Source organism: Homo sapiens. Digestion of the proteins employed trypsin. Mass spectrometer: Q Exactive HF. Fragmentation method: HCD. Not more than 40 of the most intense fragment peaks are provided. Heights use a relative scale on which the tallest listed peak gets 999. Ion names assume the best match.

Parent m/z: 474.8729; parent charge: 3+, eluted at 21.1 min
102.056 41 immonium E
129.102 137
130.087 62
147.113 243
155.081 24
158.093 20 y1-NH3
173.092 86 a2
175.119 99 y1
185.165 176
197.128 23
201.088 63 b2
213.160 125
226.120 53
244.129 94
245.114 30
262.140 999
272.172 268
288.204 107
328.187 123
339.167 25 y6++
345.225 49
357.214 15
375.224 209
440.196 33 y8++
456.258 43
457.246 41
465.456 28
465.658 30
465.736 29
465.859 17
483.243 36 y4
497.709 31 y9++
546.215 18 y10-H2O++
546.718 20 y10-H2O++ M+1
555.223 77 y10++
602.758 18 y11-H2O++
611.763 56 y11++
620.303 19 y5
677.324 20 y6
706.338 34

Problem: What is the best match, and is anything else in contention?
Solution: AELDDSDGHGNHR
Reliability: confident, 99%

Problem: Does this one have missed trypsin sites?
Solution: No site was missed.